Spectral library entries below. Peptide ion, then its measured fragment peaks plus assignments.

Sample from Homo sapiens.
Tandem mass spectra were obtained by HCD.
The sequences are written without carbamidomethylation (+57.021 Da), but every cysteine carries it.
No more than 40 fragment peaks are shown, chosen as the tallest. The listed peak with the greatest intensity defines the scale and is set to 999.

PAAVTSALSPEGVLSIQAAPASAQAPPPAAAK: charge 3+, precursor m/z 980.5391
(141.103,67) <a2>, (169.098,137) <b2>,
(240.136,145) <b3>, (256.131,41) <internal PAS>,
(284.126,41) <internal PEG>, (289.189,68) <y3>,
(309.157,63), (311.209,63) <a4>,
(327.167,43) <internal APAS>, (339.204,89) <b4>,
(363.204,56) <internal APPP>, (422.243,43) <b5-H2O>,
(426.238,76), (434.242,73) <internal PPPAA>,
(440.254,44) <b5>, (440.573,50),
(455.228,62) <internal PASAQ>, (457.280,104) <y5>,
(505.281,66) <internal PPPAAA>, (523.289,90),
(526.264,77) <internal PASAQA>, (554.332,194) <y6>,
(565.301,66), (580.313,65) <b7-H2O>,
(583.315,47) <internal PEGVLS>, (588.825,68) <y13^2>,
(598.323,70) <b7>, (633.379,93),
(651.387,999) <y7>, (693.397,74) <b8-H2O>,
(711.408,128) <b8>, (722.426,159) <y8>,
(780.431,78) <y17^2>, (798.443,115) <b9>,
(846.967,48), (895.494,42) <b10>,
(1009.549,45), (1081.565,52) <b12>,
(1176.645,239) <y13>, (1180.629,48) <b13>
Match probability: 0.99

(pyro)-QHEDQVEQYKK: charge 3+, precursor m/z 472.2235
(101.071,314) <immonium Q>, (102.055,473) <immonium E>,
(110.071,212) <immonium H>, (129.102,819) <y1-H2O>,
(130.086,187) <y1-NH3>, (136.075,210) <immonium Y>,
(141.065,281), (147.112,313) <y1>,
(156.076,154), (183.112,119),
(199.180,163), (201.123,697) <internal VE-CO>,
(221.103,228) <a2>, (229.118,423) <internal VE>,
(243.108,118), (244.092,342) <internal DQ>,
(244.165,322), (249.097,478) <b2>,
(275.207,161) <y2>, (292.164,188) <internal YK>,
(329.134,313), (338.139,327),
(339.183,136) <y5-H2O^2>, (358.174,121),
(378.140,251) <b3>, (438.272,189) <y3>,
(493.167,515) <b4>, (510.193,511) <internal HEDQ>,
(549.307,159) <y4-NH3>, (566.332,209) <y4>,
(593.230,165) <a5>, (602.311,235),
(621.224,999) <b5>, (677.362,248) <y5-H2O>,
(695.374,490) <y5>, (701.380,390),
(716.393,684), (717.341,146),
(720.291,209) <b6>, (845.437,219)
Match probability: 0.99

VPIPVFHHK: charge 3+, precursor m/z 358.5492
(110.072,150) <immonium H>, (120.082,118) <immonium F>,
(129.103,124) <y1-H2O>, (147.114,105) <y1>,
(159.114,179), (169.134,287) <a2>,
(170.119,370), (172.134,135),
(175.120,173), (183.150,999),
(188.129,78), (197.130,212) <b2>,
(199.182,102), (211.145,256),
(214.120,122), (244.167,97),
(266.163,114) <y2-H2O>, (275.126,83),
(284.011,126), (284.173,180) <y2>,
(288.205,98), (373.710,180),
(382.716,585) <y6^2>, (389.253,143) <b4-H2O>,
(421.233,132) <y3>, (453.265,78),
(473.289,110), (481.260,160) <internal PVFH>,
(490.264,155), (502.337,337),
(522.829,148), (568.303,286) <y4>,
(573.352,256), (590.321,92),
(599.354,177), (616.381,317),
(618.315,155) <internal PVFHH>, (636.330,151),
(667.370,141) <y5>, (764.424,692) <y6>
Match probability: 0.99